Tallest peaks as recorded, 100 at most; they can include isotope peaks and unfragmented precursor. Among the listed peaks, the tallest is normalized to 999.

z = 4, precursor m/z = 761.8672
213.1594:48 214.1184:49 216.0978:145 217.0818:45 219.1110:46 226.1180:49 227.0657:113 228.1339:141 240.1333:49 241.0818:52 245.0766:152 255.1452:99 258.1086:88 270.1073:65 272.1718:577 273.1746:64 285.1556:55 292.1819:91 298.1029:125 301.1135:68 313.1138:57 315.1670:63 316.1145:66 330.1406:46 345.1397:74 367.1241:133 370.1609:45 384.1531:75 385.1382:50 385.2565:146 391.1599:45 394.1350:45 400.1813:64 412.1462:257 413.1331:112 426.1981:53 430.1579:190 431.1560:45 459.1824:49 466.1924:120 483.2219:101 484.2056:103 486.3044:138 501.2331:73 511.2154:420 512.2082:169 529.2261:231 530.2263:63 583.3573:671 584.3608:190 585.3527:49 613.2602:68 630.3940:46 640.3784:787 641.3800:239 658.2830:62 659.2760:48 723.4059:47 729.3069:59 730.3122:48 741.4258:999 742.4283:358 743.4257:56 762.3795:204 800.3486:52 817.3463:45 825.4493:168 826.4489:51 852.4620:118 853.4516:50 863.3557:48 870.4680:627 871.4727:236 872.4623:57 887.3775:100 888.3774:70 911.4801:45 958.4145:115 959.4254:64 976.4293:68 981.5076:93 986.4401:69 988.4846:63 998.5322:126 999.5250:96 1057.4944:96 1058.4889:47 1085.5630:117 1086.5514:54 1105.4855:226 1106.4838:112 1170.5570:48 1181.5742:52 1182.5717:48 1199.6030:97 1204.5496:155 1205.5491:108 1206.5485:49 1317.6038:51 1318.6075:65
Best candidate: EDANVFASAMM(+15.99)HALEVLNSQETGPTLPR
ID confidence: 0.50
Runners-up: EDANVFASAM(+15.99)MHALEVLNSQETGPTLPR (0.50)
The doubt is over which residue is modified.
Protein match: Protein enabled homolog (ENAH, Q8N8S7)
Measured neutral mass: 3043.440 Da
Annotation for the leading candidate:
* 213.1594 = internal VL
* 214.1184 = internal NV
* 216.0978 = internal SQ
* 217.0818 = a2
* 219.1110 = internal FA
* 227.0657 = b2-H2O
* 228.1339 = internal LN
* 245.0766 = b2
* 255.1452 = y2-NH3
* 258.1086 = internal QE
* 272.1718 = y2
* 273.1746 = y2 13C
* 285.1556 = internal ANV
* 292.1819 = y5²⁺
* 298.1029 = b3-H2O
* 301.1135 = internal DAN
* 315.1670 = internal LNS
* 316.1145 = b3
* 330.1406 = internal NSQ
* 345.1397 = internal SQE
* 385.2565 = y3
* 400.1813 = internal DANV
* 412.1462 = b4-H2O
* 413.1331 = b4-NH3
* 430.1579 = b4
* 459.1824 = internal NSQE
* 486.3044 = y4
* 501.2331 = a5
* 511.2154 = b5-H2O
* 529.2261 = b5
* 530.2263 = b5 13C
* 583.3573 = y5
* 584.3608 = y5 13C
* 640.3784 = y6
* 641.3800 = y6 13C
* 658.2830 = b6-H2O
* 741.4258 = y7
* 742.4283 = y7 13C
* 743.4257 = y7 13C2
* 817.3463 = b15²⁺
* 852.4620 = y8-H2O
* 870.4680 = y8
* 871.4727 = y8 13C
* 981.5076 = y9-NH3
* 998.5322 = y9
* 1085.5630 = y10
* 1199.6030 = y11

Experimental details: Sample species: Homo sapiens. The sample: material: cell line; strain: JHOS4. Proteolysis was carried out with trypsin. The fragments were produced by HCD.